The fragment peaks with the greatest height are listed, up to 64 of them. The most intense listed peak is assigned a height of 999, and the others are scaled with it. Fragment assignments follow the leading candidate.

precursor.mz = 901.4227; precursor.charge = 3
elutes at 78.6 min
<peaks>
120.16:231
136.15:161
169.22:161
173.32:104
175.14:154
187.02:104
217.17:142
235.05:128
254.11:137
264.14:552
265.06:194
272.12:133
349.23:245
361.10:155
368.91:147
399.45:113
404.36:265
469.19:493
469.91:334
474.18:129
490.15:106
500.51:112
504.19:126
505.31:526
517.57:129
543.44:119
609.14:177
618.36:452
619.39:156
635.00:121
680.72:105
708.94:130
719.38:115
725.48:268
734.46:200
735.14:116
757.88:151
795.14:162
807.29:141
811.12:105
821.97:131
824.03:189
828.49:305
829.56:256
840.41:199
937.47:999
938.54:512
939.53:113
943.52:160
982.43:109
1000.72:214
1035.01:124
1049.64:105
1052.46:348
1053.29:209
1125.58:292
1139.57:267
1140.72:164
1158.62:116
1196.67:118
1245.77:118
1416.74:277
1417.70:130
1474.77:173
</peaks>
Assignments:
* 175.14 = y1
* 404.36 = y4
* 505.31 = y5
* 725.48 = y7
* 840.41 = y8
* 937.47 = y9
* 469.19 = y9++
* 1052.46 = y10
* 1139.57 = y11
* 349.23 = b3
* 618.36 = b5
* 828.49 = b7
* 943.52 = b8
* 1416.74 = b13
* 708.94 = b13++
* 635.00 = y12-H2O++
* 264.14 = a2
* 120.16 = imm(F)
* 136.15 = imm(Y)
* 619.39 = b5 iso1
* 938.54 = y9 iso1
* 1053.29 = y10 iso1
* 1140.72 = y11 iso1
* 1417.70 = b13 iso1
ID: (cam)-AYGLRPIDGPFGDFSDPDGYTSAAR
Assignment confidence: leaning
Observed mass: 2701.246 Da

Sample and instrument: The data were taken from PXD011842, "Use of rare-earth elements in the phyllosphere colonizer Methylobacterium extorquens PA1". Biological source: Methylorubrum extorquens PA1. Experimental condition: strain: PA1; material: bacterial cells. Digestion enzyme: trypsin. The mass spectrometer used was Orbitrap Fusion, with HCD as the fragmentation method. Fragment tolerance: 0.5 m/z.